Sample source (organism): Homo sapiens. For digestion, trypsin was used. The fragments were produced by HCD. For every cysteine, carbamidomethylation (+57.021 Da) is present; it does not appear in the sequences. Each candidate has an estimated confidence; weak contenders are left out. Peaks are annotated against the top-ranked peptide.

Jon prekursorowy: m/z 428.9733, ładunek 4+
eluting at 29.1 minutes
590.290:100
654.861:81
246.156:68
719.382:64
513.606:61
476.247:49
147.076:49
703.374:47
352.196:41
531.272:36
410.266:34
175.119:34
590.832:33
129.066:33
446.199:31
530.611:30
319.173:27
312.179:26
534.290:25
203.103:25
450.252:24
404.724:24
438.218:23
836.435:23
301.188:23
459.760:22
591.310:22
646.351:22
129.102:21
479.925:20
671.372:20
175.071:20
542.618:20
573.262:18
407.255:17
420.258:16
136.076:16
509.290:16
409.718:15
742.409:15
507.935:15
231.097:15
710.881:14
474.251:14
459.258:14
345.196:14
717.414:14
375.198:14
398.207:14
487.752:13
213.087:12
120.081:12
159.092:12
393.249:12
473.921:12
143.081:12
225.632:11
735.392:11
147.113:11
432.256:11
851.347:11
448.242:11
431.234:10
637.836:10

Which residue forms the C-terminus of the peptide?
Arginine, i.e. R.

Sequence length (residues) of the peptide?
Residues: 15.

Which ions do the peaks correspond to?
a2 = 147.076, b2 = 175.071, y1 = 175.119, internal TE-CO = 203.103, internal TE-H2O = 213.087, internal TE = 231.097, y2 = 246.156, y3 = 375.198, y4 = 476.247, y12+++ = 479.925, y13+++ = 513.606, y9++ = 534.290, y14+++ = 542.618, y5-NH3 = 573.262, y5 = 590.290, y10++ = 590.832, y11-NH3++ = 646.351, y11++ = 654.861, y6 = 703.374, y12++ = 719.382

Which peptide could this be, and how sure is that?
SSTEQIRAHLNTEAR (0.99)

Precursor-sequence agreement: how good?
Against the calculated m/z of 428.9723, the error is +2.3 ppm.

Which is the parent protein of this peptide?
Autism susceptibility gene 2 protein (AUTS2, Q8WXX7), residues 871 to 885.